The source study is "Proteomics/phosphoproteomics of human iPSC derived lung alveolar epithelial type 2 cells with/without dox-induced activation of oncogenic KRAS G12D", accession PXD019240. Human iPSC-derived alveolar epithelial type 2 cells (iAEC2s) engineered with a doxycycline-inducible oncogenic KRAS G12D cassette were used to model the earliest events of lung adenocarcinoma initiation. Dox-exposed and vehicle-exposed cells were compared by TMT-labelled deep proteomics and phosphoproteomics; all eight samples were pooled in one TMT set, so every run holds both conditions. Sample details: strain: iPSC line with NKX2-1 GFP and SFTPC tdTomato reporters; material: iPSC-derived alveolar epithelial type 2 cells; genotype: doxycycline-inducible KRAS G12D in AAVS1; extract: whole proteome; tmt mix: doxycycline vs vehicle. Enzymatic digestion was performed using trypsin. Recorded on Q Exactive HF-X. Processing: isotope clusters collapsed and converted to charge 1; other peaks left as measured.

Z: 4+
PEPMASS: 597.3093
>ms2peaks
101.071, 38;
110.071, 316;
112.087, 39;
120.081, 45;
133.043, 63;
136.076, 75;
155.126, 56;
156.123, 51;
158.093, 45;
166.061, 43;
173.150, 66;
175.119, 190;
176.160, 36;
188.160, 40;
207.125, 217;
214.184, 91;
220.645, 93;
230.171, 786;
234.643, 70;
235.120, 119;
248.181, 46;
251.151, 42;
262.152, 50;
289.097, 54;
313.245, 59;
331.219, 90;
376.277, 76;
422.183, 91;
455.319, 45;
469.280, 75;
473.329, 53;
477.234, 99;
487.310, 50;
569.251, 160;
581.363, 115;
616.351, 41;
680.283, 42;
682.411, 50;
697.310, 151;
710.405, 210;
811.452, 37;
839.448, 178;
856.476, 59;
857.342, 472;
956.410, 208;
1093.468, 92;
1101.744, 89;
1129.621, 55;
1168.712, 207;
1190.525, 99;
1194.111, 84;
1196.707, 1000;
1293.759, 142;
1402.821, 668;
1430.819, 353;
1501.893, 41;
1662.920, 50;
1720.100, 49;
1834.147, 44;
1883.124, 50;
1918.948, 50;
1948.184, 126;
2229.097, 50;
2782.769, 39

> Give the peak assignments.
101.071 = immonium Q, 110.071 = immonium H, 112.087 = immonium R-NH3, 120.081 = immonium F, 133.043 = immonium C(cam), 158.093 = y1-NH3, 175.119 = y1, 207.125 = int. PH-CO, 230.171 = intact tag, 234.643 = b2++, 235.120 = int. PH, 251.151 = int. HL, 262.152 = y2, 289.097 = int. C(cam)Q, 331.219 = b1, 422.183 = y3, 455.319 = int. K(tmt)P, 487.310 = int. EK(tmt), 569.251 = y4, 581.363 = b3, 616.351 = int. EEK(tmt), 680.283 = y5-NH3, 682.411 = a4, 697.310 = y5, 710.405 = b4, 811.452 = a5, 839.448 = b5, 857.342 = y6, 956.410 = y7, 1093.468 = y8, 1168.712 = a6, 1190.525 = y9, 1196.707 = b6, 1293.759 = b7, 1402.821 = a8, 1430.819 = b8, 1918.948 = y13

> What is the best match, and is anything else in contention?
(tmt)-THLEEK(tmt)PHVC(cam)QFC(cam)SR
Match confidence: very high, 99%
Also possible: none

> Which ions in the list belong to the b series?
b1, b2, b3, b4, b5, b6, b7 and b8.